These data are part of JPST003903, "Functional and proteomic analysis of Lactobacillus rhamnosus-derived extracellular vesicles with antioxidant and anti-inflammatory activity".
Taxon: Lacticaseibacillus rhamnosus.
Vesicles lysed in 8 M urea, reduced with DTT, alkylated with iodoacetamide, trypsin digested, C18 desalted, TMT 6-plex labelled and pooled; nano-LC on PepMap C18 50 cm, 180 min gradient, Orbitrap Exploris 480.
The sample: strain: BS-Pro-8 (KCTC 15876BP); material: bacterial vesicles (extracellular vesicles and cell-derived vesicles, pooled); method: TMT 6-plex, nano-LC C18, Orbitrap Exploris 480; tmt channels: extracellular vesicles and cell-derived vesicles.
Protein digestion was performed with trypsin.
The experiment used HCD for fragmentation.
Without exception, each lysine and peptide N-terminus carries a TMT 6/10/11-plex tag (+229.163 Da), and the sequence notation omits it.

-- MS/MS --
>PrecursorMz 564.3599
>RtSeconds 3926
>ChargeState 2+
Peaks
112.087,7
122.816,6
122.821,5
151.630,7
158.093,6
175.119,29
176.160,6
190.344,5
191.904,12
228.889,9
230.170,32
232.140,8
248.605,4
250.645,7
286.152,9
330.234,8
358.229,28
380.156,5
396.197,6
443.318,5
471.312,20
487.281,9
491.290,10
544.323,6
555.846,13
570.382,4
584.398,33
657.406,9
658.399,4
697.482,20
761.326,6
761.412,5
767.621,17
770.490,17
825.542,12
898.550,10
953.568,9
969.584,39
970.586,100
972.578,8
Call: QILLQQR (0.50) or QLLLQQR (0.50)
These differ only by I and L, which have the same mass.
Observed mass: 1126.705 Da
Assignments, assuming the first:
* 112.087 = imm R-NH3
* 158.093 = y1-NH3+
* 175.119 = y1+
* 230.170 = tag ion
* 286.152 = y2-NH3+
* 330.234 = a1+
* 358.229 = b1+
* 443.318 = a2+
* 471.312 = b2+
* 544.323 = y4+
* 555.846 = prec-NH3++
* 584.398 = b3+
* 657.406 = y5+
* 697.482 = b4+
* 770.490 = y6+
* 825.542 = b5+